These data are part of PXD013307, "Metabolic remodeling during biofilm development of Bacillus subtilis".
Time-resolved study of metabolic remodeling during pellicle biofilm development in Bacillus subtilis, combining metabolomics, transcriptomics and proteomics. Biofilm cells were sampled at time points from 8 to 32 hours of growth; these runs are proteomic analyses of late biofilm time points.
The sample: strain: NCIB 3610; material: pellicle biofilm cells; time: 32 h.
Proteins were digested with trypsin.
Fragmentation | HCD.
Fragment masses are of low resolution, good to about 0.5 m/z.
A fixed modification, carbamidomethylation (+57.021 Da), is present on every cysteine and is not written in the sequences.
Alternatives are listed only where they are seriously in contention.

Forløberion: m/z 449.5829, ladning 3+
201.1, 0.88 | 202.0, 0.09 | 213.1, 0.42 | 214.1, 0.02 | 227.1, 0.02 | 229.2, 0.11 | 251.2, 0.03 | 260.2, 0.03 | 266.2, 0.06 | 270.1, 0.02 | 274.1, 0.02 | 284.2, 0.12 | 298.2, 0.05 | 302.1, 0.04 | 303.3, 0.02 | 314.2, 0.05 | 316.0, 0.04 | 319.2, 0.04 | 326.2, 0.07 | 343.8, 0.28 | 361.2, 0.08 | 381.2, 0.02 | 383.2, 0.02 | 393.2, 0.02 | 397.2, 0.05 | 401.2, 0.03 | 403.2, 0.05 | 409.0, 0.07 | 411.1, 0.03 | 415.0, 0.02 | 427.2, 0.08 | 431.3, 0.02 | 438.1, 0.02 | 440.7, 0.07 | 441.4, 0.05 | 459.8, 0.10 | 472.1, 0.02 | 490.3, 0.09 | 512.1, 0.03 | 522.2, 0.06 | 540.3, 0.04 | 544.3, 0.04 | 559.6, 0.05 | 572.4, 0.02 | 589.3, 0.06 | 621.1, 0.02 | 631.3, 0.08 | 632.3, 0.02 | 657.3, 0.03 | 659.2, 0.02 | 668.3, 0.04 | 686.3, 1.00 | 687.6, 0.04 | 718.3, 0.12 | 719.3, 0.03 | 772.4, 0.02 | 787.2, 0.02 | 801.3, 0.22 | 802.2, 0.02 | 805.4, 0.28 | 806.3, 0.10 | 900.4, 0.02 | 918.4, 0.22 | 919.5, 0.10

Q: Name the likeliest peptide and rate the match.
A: DLSILSSSFIHK - confident, 99%

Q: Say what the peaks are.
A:
a(2) 201.1
y(7) 805.4
y(8) 918.4
y(2) 284.2
y(6) 718.3
b(2) 229.2
y(8)++ 459.8
y(8) isotope 919.5
y(7) isotope 806.3
y(5) 631.3
y(3) 397.2
y(7)++ 403.2
y(4) 544.3
y(6) isotope 719.3
y(5) isotope 632.3